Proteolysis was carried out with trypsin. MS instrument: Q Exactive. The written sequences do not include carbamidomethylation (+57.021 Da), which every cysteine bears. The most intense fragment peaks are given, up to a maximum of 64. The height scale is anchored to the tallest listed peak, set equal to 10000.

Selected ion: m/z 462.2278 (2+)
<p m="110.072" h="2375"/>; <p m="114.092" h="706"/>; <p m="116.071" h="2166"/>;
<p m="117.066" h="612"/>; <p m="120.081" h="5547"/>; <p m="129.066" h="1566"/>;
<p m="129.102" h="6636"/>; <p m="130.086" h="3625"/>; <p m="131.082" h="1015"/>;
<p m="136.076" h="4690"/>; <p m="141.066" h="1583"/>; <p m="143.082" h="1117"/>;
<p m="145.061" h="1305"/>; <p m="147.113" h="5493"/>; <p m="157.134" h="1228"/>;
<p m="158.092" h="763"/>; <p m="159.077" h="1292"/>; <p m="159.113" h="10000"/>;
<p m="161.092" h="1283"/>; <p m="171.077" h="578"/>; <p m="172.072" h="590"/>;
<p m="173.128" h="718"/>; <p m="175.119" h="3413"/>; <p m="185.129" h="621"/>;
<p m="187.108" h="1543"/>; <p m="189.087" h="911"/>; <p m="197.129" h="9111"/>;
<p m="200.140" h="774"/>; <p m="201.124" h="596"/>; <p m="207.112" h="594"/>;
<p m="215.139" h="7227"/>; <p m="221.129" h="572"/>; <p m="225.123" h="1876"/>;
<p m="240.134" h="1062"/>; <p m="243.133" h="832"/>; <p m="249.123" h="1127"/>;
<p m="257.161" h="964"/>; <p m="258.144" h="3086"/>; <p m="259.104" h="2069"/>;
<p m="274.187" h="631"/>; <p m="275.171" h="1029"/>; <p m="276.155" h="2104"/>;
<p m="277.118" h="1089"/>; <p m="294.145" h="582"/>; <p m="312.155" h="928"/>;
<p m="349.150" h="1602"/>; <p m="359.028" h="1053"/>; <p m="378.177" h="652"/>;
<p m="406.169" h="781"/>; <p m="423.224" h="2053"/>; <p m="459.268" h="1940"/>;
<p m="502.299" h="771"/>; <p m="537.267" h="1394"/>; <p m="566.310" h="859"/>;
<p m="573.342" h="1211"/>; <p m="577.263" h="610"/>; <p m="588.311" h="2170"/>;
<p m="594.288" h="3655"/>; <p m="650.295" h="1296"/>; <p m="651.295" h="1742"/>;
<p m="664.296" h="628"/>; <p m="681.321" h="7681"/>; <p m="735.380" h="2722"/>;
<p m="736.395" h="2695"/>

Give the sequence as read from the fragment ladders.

Since the precursor at m/z 462.2278 has charge 2+, its neutral mass is 922.441 Da.

y ions read from the C-terminal end; the starting point is water plus a proton (19.018):
y1 147.113: +128.095 = K
y2 276.155: +129.042 = E
y3 423.224: +147.069 = F
y4 537.267: +114.043 = N
y5 594.288: +57.021 = G
y6 681.321: +87.033 = S
Step from the last y ion to MH+: 242.13 = a gap that fits E + L/I, or K + N (order open)

Combined: <gap 242.13>SGNFEK. These steps give only the mass of each gap.

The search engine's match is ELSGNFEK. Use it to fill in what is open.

EL weighs 242.127, for the gap of 242.13.
Calculated mass 922.440 Da; observed 922.441 Da.

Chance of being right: 99%
Fragment matches: y6 at 681.321, a2 at 215.139, y1-18 at 129.102, Imm-F at 120.081, y1 at 147.113, y5 at 594.288, y1-17 at 130.086, y2-18 at 258.144, y2 at 276.155, internal-SGN at 259.104, y3 at 423.224, b2-18 at 225.123, y4 at 537.267, b3-18 at 312.155, b2 at 243.133, internal-SGNF at 406.169, y6-17 at 664.296, y5-17 at 577.263